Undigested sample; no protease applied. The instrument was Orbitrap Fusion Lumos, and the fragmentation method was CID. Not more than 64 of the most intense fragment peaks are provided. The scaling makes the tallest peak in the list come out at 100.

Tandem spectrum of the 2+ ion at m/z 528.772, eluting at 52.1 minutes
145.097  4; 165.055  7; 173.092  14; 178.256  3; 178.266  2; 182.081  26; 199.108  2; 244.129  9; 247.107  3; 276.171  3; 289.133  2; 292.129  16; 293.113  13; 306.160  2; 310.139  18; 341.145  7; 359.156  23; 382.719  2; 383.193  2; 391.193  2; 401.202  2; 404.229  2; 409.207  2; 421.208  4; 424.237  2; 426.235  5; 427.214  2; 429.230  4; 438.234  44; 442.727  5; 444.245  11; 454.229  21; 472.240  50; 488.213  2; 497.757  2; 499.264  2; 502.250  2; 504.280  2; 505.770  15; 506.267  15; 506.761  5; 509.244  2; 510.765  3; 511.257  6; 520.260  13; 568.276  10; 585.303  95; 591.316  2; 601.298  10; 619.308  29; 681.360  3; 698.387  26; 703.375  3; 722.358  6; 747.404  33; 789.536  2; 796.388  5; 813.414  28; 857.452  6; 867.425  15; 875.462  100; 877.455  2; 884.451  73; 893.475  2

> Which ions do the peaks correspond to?
145.097 [a2], 173.092 [b2], 182.081 [y1], 244.129 [b3], 276.171 [FK internal], 292.129 [y2-18], 293.113 [y2-17], 310.139 [y2], 341.145 [b4-18], 359.156 [b4], 404.229 [FKQ internal], 421.208 [y3-17], 429.230 [b8-18^2], 438.234 [y3], 442.727 [y7^2], 444.245 [a5], 454.229 [b5-18], 472.240 [b5], 504.280 [DIFK internal], 520.260 [prec-17^2], 568.276 [y4-17], 585.303 [y4], 591.316 [a6], 601.298 [b6-18], 619.308 [b6], 681.360 [y5-17], 698.387 [y5], 747.404 [b7], 796.388 [y6-17], 813.414 [y6], 857.452 [b8-18], 867.425 [y7-17], 875.462 [b8], 884.451 [y7]

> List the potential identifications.
TAADIFKQY (99%)

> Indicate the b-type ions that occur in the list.
b2, b3, b4, b5, b6, b7 and b8.